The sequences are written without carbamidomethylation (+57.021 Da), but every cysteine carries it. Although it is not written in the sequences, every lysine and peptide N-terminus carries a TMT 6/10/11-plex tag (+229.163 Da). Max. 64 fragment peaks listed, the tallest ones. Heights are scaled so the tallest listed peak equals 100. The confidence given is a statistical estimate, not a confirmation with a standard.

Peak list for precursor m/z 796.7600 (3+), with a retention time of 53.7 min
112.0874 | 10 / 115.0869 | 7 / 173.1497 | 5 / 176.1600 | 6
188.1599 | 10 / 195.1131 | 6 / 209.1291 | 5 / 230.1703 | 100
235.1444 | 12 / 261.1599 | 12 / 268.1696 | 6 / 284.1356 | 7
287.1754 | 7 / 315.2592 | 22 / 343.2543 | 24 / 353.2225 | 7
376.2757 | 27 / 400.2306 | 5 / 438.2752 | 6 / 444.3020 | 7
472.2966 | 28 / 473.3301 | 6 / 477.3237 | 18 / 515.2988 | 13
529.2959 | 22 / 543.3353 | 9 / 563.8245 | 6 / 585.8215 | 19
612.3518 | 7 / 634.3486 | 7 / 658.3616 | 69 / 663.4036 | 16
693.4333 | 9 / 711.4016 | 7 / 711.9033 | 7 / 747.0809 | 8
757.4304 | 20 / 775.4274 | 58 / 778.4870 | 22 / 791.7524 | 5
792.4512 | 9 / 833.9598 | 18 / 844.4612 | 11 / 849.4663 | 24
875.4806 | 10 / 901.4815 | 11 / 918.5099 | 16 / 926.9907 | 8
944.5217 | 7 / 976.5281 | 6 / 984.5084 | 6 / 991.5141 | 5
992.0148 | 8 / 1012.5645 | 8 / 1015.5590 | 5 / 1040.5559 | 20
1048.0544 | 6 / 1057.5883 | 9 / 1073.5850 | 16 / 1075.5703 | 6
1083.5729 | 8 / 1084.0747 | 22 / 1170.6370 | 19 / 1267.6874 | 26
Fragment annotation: y1 +K 376.2757 | y2 +T 477.3237 | y3 +W 663.4036 | y4 +E 792.4512 | b1 +L 343.2543 | b2 +E 472.2966 | b3 +A 543.3353 | b4 +D 658.3616 | b5 +V 757.4304 | b6 +S 844.4612 | b7 +G 901.4815 | b8 +R 1057.5883 | b8^2 529.2959 | y5-CH4SO 875.4806 | y6-CH4SO 976.5281 | y7-CH4SO 1073.5850 | y8-CH4SO 1170.6370 | y9-CH4SO 1267.6874 | b8-NH3 1040.5559 | a1 315.2592 | a2 444.3020 | precursor-CH4SO^3 775.4274 | int. PP 195.1131 | int. VSGR 400.2306 | imm(R-NH3) 112.0874 | intact tag 230.1703
Assignment: LEADVSGRPPPTM[Oxidation]EWTK (prob. 95%)
Modifications: oxidation on M13
Theoretical neutral mass: 2387.2561 Da
Mass error: +0.9 ppm
Share of listed intensity explained: 62%
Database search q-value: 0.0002
Protein: Titin (Ttn, A2ASS6)
Protein positions: 23270-23286
Organism: Mus musculus

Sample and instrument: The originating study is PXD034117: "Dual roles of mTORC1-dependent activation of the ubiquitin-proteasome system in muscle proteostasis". The sample comes from Mus musculus. Sample details: material: skeletal muscle. Peptides were produced with trypsin as the protease. Acquisition was done on Q Exactive HF.